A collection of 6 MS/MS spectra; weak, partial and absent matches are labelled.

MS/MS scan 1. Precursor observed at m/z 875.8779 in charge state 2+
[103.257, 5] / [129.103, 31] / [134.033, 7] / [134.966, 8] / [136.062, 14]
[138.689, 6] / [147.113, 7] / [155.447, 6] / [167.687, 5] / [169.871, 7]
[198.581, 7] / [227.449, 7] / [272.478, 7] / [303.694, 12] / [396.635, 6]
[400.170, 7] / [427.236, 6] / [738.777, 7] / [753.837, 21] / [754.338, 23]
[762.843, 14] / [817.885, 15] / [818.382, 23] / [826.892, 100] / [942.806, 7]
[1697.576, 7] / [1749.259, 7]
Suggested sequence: unassigned

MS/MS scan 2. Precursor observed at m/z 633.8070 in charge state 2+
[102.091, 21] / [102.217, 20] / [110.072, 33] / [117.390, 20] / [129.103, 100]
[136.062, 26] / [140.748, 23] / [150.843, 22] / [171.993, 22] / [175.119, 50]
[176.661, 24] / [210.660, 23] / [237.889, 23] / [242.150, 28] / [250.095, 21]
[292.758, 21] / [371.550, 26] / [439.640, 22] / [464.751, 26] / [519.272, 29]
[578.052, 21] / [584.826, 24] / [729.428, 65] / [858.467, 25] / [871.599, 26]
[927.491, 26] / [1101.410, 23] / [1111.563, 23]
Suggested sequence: unassigned

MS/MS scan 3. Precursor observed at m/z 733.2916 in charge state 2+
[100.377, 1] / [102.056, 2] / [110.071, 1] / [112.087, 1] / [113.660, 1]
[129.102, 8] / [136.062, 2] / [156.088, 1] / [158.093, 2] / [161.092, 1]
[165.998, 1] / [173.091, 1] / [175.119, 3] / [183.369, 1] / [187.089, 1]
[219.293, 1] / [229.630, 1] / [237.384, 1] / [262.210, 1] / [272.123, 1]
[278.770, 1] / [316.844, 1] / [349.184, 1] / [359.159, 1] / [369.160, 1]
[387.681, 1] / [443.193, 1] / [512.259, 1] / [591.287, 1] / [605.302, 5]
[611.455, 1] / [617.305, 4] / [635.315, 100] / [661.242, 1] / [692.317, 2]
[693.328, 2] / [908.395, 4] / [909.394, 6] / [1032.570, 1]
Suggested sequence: not identified

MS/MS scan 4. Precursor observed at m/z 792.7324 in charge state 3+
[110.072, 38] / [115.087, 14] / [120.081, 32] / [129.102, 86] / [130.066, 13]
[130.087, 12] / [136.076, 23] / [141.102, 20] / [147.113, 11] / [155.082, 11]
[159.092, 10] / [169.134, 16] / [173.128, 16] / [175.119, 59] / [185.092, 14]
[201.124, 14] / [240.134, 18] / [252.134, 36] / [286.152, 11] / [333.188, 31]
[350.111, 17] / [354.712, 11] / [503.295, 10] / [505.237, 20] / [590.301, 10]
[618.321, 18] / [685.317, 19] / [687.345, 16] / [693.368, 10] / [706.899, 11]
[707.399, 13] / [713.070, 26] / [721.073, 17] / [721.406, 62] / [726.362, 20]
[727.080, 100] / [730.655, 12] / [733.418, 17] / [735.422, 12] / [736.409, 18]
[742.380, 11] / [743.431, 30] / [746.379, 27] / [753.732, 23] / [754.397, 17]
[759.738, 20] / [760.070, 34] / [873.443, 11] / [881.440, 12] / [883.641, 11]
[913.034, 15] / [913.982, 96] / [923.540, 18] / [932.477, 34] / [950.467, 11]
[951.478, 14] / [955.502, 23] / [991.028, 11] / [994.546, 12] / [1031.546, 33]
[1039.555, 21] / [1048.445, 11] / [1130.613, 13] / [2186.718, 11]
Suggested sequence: LSPAT(ph)PTSEGPKVVSVQLGDGTR [very likely]
Peak assignments:
a2+ 173.128
y1+ 175.119
b2+ 201.124
y3+ 333.188
internal PAT(ph) 350.111
y5+ 505.237
y6+ 618.321
y14++ 706.899
y14++ M+1 707.399
y7+ 746.379
precursor-H3PO4+++ 760.070
y18++ 913.982
y9+ 932.477
y19-H3PO4++ 955.502
y20-H3PO4++ 991.028
y10+ 1031.546
y21-H3PO4++ 1039.555
y11+ 1130.613

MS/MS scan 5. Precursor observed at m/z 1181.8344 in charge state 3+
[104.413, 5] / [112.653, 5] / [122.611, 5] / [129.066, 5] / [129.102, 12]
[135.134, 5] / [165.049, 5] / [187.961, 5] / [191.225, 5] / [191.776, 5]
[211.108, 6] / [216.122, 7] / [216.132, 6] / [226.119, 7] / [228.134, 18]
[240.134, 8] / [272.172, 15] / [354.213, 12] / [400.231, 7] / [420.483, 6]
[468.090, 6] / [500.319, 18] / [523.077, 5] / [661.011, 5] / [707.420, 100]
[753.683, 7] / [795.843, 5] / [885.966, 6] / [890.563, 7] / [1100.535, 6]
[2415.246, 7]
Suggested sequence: no peptide assigned

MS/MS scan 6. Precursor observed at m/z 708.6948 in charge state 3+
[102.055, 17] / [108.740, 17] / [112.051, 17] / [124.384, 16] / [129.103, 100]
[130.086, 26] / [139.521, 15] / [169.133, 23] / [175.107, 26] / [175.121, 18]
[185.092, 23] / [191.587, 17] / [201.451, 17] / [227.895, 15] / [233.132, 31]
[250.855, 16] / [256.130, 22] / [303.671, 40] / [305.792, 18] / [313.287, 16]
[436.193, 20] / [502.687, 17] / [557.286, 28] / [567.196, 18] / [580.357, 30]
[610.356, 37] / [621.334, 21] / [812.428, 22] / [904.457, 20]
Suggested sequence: no confident match

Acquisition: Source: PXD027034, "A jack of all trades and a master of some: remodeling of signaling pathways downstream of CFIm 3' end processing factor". Derived from Homo sapiens. Which instrument? Q Exactive HF.